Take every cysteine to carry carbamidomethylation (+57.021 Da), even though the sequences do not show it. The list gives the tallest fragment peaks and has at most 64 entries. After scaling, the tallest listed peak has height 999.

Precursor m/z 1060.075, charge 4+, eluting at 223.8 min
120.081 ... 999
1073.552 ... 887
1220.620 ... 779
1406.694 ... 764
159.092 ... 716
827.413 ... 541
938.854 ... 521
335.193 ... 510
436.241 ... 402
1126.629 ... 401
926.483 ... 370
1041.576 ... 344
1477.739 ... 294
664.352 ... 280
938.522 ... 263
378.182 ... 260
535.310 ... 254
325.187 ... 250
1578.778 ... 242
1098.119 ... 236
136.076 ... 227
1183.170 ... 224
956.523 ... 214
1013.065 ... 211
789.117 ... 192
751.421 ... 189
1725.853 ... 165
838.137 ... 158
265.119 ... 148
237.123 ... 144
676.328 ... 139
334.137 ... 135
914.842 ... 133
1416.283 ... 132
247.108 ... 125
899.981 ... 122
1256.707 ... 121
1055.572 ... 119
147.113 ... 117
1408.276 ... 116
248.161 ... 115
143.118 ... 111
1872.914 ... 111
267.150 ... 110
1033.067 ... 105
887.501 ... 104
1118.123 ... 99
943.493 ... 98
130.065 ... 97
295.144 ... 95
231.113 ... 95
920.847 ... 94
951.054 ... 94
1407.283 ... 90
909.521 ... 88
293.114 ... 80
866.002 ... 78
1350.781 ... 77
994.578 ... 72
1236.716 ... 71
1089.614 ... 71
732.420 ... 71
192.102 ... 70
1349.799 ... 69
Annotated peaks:
- y1 +K, 147.11
- y2 +T, 248.16
- y3 +S, 335.19
- y4 +T, 436.24
- y5 +V, 535.31
- y6 +E, 664.35
- y7 +Y, 827.41
- y8 +V, 926.48
- y9 +F, 1073.55
- y10 +F, 1220.62
- y11 +W, 1406.69
- y12 +A, 1477.74
- y13 +T, 1578.78
- y14 +F, 1725.85
- y15 +F, 1872.91
- b2 +YT, 265.12
- b6, 676.33
- b9 +PAV, 943.49
- b16²⁺, 899.98
- b17²⁺ +L, 956.52
- b18²⁺ +L, 1013.07
- b19²⁺ +G, 1041.58
- b20²⁺ +I, 1098.12
- b21²⁺ +G, 1126.63
- b22²⁺ +I, 1183.17
- b23²⁺ +F, 1256.71
- b26²⁺ +FTA, 1416.28
- b2-H2O, 247.11
- b3-H2O, 334.14
- b19-NH3²⁺, 1033.07
- b20-NH3²⁺, 1089.61
- b21-NH3²⁺, 1118.12
- b26-H2O²⁺, 1407.28
- a2, 237.12
- prec-H2O⁴⁺, 1055.57
- internal FF-CO, 267.15
- internal YE, 293.11
- internal FF, 295.14
- internal PIN, 325.19
- immonium F, 120.08
- immonium Y, 136.08
Rank 1: YTSPINPAVFPHLTFLLLGIGIFFTAWFFVYEVTSTK
Assignment confidence: 0.99
PTMs: none
Chemical formula: C212H302N42O50
Explained intensity: 74%
Backbone bonds with an ion: 24 of 36
Protein: Dolichyl-diphosphooligosaccharide-protein glycosyltransferase subunit TMEM258 (A0A8R2LUY7)
Taxon: Bombyx mori
Neutral mass: 4236.271 Da
Residues whose order the peaks leave open: Y1-T2, S3-N6, P7-V9, F10-L16

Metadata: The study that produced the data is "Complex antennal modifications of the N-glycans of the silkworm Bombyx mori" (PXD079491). Source species: Bombyx mori. The sample: extract: HILIC glycopeptide enrichment, trypsin in-solution digest. The peptides come from proteins digested with trypsin. Measured on Q Exactive HF (HCD).